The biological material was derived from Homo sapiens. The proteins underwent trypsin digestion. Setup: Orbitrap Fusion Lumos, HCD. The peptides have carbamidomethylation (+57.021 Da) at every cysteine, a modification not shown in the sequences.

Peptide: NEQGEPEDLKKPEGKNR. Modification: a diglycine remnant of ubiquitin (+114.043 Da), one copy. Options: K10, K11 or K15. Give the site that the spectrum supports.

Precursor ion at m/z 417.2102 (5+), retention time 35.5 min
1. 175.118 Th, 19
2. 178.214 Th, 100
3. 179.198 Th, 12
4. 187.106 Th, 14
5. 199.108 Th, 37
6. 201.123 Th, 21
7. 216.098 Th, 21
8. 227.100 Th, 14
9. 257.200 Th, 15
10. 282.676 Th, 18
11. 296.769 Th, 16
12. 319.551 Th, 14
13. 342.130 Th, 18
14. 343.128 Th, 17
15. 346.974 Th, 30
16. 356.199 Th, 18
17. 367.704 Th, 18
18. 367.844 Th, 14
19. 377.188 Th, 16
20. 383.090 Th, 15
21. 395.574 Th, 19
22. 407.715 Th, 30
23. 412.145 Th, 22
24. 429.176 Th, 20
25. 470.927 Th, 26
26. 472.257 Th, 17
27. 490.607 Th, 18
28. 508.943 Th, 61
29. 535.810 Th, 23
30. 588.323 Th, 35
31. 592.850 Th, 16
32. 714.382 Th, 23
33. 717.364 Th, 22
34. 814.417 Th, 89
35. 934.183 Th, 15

The site turns out to be K15: NEQGEPEDLKKPEGK[GG]NR. y6++ at 407.715, y4 at 588.323 and y6 at 814.417 will fit K15 but will not fit K11. For y6++ at 407.715, y4 at 588.323 and y6 at 814.417, K15 gives a match and placement on K10 gives none.

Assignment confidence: high
Ion assignments: y1 at 175.118, y4 at 588.323, y5 at 717.364, y6 at 814.417, y6++ at 407.715, y8++ at 535.810, y11++ at 714.382, y12+++ at 508.943, b4 at 429.176, b4-NH3 at 412.145, a2 at 216.098, int. KK at 257.200, int. PED at 342.130